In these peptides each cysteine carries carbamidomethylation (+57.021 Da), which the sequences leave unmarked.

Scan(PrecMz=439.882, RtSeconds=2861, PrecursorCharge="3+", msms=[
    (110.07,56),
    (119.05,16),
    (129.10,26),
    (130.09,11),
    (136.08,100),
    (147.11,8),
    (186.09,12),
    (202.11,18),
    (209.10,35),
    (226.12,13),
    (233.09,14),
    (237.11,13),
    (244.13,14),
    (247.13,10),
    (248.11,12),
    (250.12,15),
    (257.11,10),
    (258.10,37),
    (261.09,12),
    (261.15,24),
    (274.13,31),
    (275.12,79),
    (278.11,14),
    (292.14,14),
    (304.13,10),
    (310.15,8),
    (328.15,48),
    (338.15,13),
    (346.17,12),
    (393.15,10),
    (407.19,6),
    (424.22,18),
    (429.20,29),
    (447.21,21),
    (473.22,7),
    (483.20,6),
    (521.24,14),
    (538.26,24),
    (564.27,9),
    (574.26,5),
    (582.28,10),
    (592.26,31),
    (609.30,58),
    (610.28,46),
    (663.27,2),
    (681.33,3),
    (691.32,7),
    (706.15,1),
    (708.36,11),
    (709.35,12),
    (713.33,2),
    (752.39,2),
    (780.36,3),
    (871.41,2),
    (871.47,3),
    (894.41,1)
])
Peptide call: HHATYVANYNK
Estimated probability: 99%
Other possibilities: none
Formula: C59H84N18O17
Explained intensity: 71%
Bonds covered: 9 of 10
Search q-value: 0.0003
Observed mass: 1316.624 Da
Annotation:
y1 147.11
y2 261.15
y3 424.22
y4 538.26
y5 609.30
y6 708.36
b2 275.12
b3 346.17
b4 447.21
b5 610.28
b6 709.35
b8 894.41
y1-H2O 129.10
y1-NH3 130.09
y2-NH3 244.13
y3-NH3 407.19
y4-NH3 521.24
y10-NH3++ 582.28
b2-H2O 257.11
b3-H2O 328.15
b4-H2O 429.20
b5-H2O 592.26
b6-H2O 691.32
a2 247.13
internal AN 186.09
internal NY-CO 250.12
internal NY 278.11
Imm-H 110.07
Imm-Y 136.08

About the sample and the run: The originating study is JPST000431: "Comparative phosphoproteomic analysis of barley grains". Experimental condition: organism: Hordeum vulgare; material: seed embryo; extract: phosphopeptide enrichment (HAMMOC). The protease used was trypsin. Measured on TripleTOF 5600.